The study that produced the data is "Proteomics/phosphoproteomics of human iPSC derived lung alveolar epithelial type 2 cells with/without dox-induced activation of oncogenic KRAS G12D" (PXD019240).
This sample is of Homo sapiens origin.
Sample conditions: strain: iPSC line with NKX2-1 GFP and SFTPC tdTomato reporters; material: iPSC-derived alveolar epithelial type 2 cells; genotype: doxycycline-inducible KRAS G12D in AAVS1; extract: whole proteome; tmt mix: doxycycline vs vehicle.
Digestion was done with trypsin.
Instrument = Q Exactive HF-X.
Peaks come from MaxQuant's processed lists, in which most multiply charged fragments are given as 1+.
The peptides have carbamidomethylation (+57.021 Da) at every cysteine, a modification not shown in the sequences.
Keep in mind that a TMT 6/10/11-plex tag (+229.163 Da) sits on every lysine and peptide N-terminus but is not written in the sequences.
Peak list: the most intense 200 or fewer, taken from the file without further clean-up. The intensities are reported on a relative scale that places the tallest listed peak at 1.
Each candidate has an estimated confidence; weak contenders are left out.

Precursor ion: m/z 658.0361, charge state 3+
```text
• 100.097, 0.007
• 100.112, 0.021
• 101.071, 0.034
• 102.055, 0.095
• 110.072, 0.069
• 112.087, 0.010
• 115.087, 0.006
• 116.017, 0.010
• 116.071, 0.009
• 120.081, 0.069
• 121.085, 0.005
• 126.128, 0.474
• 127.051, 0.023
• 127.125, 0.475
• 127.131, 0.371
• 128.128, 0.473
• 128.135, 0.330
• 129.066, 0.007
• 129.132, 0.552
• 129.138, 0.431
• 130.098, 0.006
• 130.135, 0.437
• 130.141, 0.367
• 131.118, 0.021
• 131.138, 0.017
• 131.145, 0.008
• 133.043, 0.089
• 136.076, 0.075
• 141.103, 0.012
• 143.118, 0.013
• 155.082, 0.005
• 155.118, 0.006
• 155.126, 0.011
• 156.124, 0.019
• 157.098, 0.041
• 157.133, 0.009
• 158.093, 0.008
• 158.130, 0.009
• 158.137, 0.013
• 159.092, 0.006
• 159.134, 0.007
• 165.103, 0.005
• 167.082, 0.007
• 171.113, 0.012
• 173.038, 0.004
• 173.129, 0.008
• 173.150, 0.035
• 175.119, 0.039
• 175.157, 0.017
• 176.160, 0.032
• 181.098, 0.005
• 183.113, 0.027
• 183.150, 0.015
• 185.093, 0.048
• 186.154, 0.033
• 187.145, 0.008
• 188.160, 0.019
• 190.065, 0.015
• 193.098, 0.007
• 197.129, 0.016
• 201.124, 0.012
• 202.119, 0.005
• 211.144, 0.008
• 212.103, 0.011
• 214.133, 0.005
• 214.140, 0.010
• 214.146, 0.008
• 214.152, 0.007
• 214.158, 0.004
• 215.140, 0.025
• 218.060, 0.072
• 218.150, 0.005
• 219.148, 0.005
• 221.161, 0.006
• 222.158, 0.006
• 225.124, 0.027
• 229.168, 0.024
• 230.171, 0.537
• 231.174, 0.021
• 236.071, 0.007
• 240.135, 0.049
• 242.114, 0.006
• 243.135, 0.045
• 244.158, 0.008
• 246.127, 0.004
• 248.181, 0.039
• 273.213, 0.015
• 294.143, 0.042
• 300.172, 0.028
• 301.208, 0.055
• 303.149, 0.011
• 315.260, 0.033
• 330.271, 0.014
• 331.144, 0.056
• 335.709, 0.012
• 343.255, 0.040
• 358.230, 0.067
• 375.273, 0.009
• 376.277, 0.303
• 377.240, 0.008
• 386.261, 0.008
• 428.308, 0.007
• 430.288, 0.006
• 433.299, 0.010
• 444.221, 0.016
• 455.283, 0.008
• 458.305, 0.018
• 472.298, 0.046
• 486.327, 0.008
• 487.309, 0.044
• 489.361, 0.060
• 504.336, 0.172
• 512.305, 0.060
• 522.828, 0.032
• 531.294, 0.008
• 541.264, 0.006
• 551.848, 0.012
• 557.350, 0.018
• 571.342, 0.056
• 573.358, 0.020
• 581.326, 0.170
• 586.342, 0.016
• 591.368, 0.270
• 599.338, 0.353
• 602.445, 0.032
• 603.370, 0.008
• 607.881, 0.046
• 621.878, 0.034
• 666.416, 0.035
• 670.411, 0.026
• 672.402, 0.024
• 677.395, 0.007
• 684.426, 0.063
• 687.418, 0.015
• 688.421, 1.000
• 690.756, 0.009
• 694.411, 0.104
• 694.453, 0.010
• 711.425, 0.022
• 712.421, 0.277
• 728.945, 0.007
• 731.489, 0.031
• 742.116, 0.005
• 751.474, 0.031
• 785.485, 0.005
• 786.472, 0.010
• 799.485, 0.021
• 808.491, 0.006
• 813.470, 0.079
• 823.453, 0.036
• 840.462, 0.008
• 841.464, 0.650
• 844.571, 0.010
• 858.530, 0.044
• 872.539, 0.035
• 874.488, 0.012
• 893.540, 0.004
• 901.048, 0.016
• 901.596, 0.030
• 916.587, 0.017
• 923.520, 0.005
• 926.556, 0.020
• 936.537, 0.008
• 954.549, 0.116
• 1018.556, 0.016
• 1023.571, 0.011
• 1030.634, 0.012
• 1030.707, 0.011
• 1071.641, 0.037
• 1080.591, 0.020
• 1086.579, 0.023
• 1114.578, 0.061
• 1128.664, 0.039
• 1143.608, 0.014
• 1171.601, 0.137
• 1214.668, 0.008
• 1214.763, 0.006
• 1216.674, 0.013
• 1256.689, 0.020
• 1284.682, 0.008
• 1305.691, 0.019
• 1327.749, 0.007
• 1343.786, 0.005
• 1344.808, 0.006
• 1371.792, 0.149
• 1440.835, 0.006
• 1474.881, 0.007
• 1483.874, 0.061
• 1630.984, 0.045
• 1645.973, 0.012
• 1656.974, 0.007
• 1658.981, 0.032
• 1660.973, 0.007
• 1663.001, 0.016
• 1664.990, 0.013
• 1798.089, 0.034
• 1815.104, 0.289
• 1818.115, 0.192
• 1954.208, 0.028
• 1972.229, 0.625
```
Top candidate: AGPGSLELCGLPSQK
Probability correct: 99%
Mods: only the fixed ones; Chemical formula: C80[13C]8H148N20[15N]2O26S; Calculated mass: 1971.0865 Da; Precursor mass error: -0.0 ppm; Bond coverage: 14 of 14; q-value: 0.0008; Protein: Ribosomal RNA processing protein 1 homolog B (RRP1B, Q14684); Residues: 575-589; Observed mass: 1971.086 Da; Stretches of unproven order: none
Fragment ions: 101.071 (imm(Q)), 102.055 (imm(E)), 126.128 (reporter), 127.125 (reporter), 127.131 (reporter), 128.128 (reporter), 128.135 (reporter), 129.132 (reporter), 129.138 (reporter), 130.135 (reporter), 130.141 (reporter), 131.138 (reporter), 131.145 (reporter), 133.043 (imm(C(cam))), 143.118 (GL-CO internal), 155.082 (GP internal), 157.098 (PS-CO internal), 167.082 (PS-H2O internal), 171.113 (GL internal), 173.129 (SL-CO internal), 183.113 (SL-H2O internal), 183.150 (LP-CO internal), 185.093 (PS internal), 190.065 (CG-CO internal), 201.124 (SL internal), 211.144 (LP internal), 212.103 (GPG internal), 215.140 (LE-CO internal), 218.060 (CG internal), 225.124 (LE-H2O internal), 230.171 (cleaved tag), 231.174 (cleaved tag M+1), 242.114 (PGS internal), 243.135 (LE internal), 244.158 (y2-NH3(2+)), 273.213 (a1), 301.208 (b1), 331.144 (LCG internal), 335.709 (y4-H2O(2+)), 358.230 (b2), 376.277 (y1), 455.283 (b3), 486.327 (y2-H2O), 487.309 (y2-NH3), 504.336 (y2), 512.305 (b4), 571.342 (a5), 573.358 (y3-H2O), 581.326 (b5-H2O), 591.368 (y3), 599.338 (b5), 670.411 (y4-H2O), 684.426 (a6), 688.421 (y4), 694.411 (b6-H2O), 712.421 (b6), 813.470 (a7), 823.453 (b7-H2O), 841.464 (b7), 858.530 (y6), 926.556 (a8), 936.537 (b8-H2O), 954.549 (b8), 1018.556 (y7), 1086.579 (a9), 1114.578 (b9), 1143.608 (a10), 1171.601 (b10), 1256.689 (a11), 1284.682 (b11)